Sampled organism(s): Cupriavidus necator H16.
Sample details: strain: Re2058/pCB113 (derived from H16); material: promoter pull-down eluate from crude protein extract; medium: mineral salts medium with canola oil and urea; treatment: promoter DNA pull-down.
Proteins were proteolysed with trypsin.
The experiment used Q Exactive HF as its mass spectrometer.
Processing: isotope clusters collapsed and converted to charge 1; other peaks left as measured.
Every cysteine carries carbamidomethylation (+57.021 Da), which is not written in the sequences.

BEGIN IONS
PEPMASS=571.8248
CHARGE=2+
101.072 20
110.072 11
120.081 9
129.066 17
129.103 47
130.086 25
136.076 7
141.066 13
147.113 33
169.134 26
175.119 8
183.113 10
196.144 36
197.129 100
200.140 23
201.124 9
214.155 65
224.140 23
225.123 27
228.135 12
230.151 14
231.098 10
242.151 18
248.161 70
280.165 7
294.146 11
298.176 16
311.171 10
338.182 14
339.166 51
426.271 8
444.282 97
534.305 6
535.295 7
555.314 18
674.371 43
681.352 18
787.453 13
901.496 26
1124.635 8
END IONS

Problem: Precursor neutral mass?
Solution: 1141.635 Da, the result of (m/z minus 1.00728) times 2.

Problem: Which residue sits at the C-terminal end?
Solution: Lysine, K.

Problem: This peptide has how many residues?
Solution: The peptide is 10 residues long.

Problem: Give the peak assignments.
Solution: 147.113 y1 +K; 248.161 y2 +T; 444.282 y4 +PV; 674.371 y6 +TE; 787.453 y7 +L; 901.496 y8 +N; 242.151 b2 +QL; 129.103 y1-H2O; 130.086 y1-NH3; 230.151 y2-H2O; 426.271 y4-H2O; 555.314 y5-H2O; 224.140 b2-H2O; 225.123 b2-NH3; 338.182 b3-H2O; 339.166 b3-NH3; 681.352 b6-H2O; 101.072 a1; 214.155 a2; 169.134 internal-PV-CO; 183.113 internal-VT-H2O; 197.129 internal-PV; 200.140 internal-LN-CO; 201.124 internal-VT; 228.135 internal-LN; 231.098 internal-TE; 280.165 internal-PVT-H2O; 298.176 internal-PVT

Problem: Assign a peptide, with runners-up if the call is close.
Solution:
1. QLNLTEPVTK | 99%

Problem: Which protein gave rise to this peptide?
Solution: Cytochrome c oxidase subunit 2 (ctaC, Q0KES8), residues 37 to 46.